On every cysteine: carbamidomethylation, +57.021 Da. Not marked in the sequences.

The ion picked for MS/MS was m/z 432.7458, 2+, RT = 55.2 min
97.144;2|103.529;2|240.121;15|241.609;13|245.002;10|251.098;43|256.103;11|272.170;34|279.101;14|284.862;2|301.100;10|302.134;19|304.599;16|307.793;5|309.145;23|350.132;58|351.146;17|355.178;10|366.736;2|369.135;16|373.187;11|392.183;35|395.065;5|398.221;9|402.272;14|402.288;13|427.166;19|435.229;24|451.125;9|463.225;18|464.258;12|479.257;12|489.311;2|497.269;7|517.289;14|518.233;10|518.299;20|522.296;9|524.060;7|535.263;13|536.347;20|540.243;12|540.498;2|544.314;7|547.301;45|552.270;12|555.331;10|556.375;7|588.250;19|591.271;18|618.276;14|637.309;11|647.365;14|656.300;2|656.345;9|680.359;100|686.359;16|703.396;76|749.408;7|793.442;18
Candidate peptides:
1) AIYDALAK: almost certain, 98%
PTMs: none; Formula: C40H65N9O12; Calculated monoisotopic mass: 863.4753 Da; From protein: Probable clathrin heavy chain (chc1, Q10161); Position in protein: 871-878; Species: Schizosaccharomyces pombe; Measured neutral mass: 863.477 Da; Residues whose order the peaks leave open: A5-K8
Annotated peaks: 680.36 y6; 793.44 y7; 463.23 b4; 517.29 y5; 402.27 y4

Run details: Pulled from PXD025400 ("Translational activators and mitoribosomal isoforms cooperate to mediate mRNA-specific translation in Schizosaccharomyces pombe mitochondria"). In terms of species, the sample is from Schizosaccharomyces pombe 927. Sample conditions: material: mitochondria; extract: anti-cMyc immunoprecipitate. The proteins were cleaved with trypsin. MS instrument: timsTOF Pro.